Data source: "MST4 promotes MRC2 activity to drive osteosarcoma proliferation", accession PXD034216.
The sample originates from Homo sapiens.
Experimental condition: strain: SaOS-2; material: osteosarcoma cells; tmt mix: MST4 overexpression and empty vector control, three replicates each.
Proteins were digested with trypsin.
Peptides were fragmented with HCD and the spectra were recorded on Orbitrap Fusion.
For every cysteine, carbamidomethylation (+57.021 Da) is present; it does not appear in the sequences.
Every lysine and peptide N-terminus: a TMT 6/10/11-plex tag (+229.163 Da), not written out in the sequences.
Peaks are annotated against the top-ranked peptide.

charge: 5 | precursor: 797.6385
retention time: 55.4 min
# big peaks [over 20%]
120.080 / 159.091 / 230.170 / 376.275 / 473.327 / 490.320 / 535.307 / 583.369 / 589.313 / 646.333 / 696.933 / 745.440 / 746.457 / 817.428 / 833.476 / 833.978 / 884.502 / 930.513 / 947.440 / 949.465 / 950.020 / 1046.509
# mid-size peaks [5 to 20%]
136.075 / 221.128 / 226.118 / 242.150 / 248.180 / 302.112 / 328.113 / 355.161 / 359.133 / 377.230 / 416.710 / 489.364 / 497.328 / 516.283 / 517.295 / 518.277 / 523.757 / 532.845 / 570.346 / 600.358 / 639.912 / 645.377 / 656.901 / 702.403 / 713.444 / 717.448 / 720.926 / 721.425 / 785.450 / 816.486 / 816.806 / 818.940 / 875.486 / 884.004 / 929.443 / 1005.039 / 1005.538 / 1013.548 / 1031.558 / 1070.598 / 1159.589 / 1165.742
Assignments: 376.275 -> y1 +K; 473.327 -> y2 +P; 497.328 -> y4 2+ +YK; 532.845 -> y5 2+ +A; 1165.742 -> y6 +T; 583.369 -> y6 2+; 639.912 -> y7 2+ +L; 696.933 -> y8 2+ +N; 816.486 -> y16 3+; 490.320 -> b2 +FI; 702.403 -> b4 +PD; 817.428 -> b5 +D; 930.513 -> b6 +I; 1031.558 -> b7 +T; 1013.548 -> b7-H2O; 328.113 -> PDD internal; 570.346 -> PKD internal; 120.080 -> immonium F; 136.075 -> immonium Y; 230.170 -> whole tag
Suggested sequence: FIPDDITFDDEPKDVASEVNLTAYKPK (0.99)
PTMs: only the fixed ones | Elemental formula: C171[13C]16H291N35[15N]4O55 | Calculated mass: 3983.1591 Da | Bonds covered: 13 of 26 | From protein: ESF1 homolog (ESF1, Q9H501) | Position in protein: 469-495 | Organism: Homo sapiens | Measured neutral mass: 3983.156 Da | Order not fixed by the main ion series: F1-I2, P3-D4, F8-E11, P12-V19, Y24-K25